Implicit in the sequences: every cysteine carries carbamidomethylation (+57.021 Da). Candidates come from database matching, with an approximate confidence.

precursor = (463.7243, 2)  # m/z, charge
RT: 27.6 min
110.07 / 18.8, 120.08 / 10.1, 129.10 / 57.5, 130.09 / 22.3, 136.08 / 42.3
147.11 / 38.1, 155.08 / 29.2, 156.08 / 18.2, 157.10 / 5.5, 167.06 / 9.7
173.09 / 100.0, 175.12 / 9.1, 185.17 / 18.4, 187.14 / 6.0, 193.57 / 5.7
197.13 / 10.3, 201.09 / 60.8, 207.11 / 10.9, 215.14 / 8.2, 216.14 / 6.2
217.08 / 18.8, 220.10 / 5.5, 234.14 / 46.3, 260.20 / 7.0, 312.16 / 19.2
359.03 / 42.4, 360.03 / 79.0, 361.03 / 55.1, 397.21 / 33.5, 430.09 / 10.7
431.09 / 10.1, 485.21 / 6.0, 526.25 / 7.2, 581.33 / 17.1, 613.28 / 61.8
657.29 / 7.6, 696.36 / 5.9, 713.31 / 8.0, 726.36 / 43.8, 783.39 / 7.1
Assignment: AEISEYSK
Match probability: 90%
Other candidates: none in contention
PTMs: none
Chemical formula: C40H63N9O16
Precursor mass error: -5.6 ppm
Backbone bonds with an ion: 6 of 7
Protein's organism: Solanum lycopersicum
Precursor neutral mass: 925.434 Da
Order not fixed by the main ion series: A1-E2
Peak identities:
110.07 / 18.8 (unknown), 120.08 / 10.1 (unknown), 129.10 / 57.5 (y(1)-H2O), 130.09 / 22.3 (y(1)-NH3), 136.08 / 42.3 (Imm-Y)
147.11 / 38.1 (y(1)), 155.08 / 29.2 (unknown), 156.08 / 18.2 (unknown), 157.10 / 5.5 (unknown), 167.06 / 9.7 (unknown)
173.09 / 100.0 (a(2)), 175.12 / 9.1 (unknown), 185.17 / 18.4 (unknown), 187.14 / 6.0 (unknown), 193.57 / 5.7 (unknown)
197.13 / 10.3 (unknown), 201.09 / 60.8 (b(2)), 207.11 / 10.9 (unknown), 215.14 / 8.2 (unknown), 216.14 / 6.2 (y(2)-H2O)
217.08 / 18.8 (internal-SE), 220.10 / 5.5 (unknown), 234.14 / 46.3 (y(2)), 260.20 / 7.0 (unknown), 312.16 / 19.2 (unknown)
359.03 / 42.4 (unknown), 360.03 / 79.0 (unknown), 361.03 / 55.1 (unknown), 397.21 / 33.5 (y(3)), 430.09 / 10.7 (unknown)
431.09 / 10.1 (unknown), 485.21 / 6.0 (unknown), 526.25 / 7.2 (y(4)), 581.33 / 17.1 (unknown), 613.28 / 61.8 (y(5))
657.29 / 7.6 (unknown), 696.36 / 5.9 (unknown), 713.31 / 8.0 (unknown), 726.36 / 43.8 (y(6)), 783.39 / 7.1 (unknown)

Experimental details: Sample species: Solanum lycopersicum. Sample conditions: strain: Micro-Tom; material: stamens from 10 mm floral buds. Digestion was done with trypsin. Measurements were performed with Q Exactive as the instrument.